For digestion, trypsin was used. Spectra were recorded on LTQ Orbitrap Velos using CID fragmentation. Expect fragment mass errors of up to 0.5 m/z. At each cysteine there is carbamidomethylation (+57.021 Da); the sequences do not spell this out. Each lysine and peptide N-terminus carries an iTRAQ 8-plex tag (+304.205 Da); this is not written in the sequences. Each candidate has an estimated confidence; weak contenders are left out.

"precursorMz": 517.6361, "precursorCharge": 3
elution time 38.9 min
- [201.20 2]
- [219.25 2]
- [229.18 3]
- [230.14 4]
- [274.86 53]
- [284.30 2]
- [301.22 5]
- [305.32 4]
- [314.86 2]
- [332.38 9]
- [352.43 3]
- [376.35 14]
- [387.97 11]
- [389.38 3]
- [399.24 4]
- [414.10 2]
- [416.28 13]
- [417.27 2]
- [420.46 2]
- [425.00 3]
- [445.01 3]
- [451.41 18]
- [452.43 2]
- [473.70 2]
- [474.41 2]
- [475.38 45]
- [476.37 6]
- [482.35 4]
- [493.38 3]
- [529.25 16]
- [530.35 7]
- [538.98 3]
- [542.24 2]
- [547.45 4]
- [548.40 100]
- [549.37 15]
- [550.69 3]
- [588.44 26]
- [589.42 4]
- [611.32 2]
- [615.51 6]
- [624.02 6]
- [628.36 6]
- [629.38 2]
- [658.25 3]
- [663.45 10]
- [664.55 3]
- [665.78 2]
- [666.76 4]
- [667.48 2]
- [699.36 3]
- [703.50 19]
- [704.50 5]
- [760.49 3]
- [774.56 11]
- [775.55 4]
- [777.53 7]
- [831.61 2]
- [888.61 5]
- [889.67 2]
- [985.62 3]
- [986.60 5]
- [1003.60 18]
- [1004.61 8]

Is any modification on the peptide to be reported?
No modification to report.

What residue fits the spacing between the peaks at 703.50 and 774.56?
Gap 71.06: alanine (A), residue mass 71.04.

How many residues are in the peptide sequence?
The peptide has 9 residues.

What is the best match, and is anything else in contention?
AVLDANDPK
Probability: 99%

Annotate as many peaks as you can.
  274.86 y(2)++
  332.38 y(3)++
  352.43 b(4)++
  376.35 b(1)
  387.97 b(5)++
  389.38 y(4)++
  425.00 y(5)++
  451.41 y(1)
  452.43 y(1) M+1
  475.38 b(2)
  476.37 b(2) M+1
  482.35 y(6)++
  538.98 y(7)++
  548.40 y(2)
  549.37 y(2) M+1
  588.44 b(3) or y(8)++
  663.45 y(3)
  664.55 y(3) M+1
  703.50 b(4)
  704.50 b(4) M+1
  760.49 y(4)-NH3
  774.56 b(5)
  775.55 b(5) M+1
  777.53 y(4)
  888.61 b(6)
  889.67 b(6) M+1
  985.62 b(7)-H2O
  986.60 b(7)-NH3
  1003.60 b(7)
  1004.61 b(7) M+1

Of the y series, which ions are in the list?
y1, y2, y3, y4, y5, y6 and y7.

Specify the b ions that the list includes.
b1, b2, b4, b5, b6 and b7.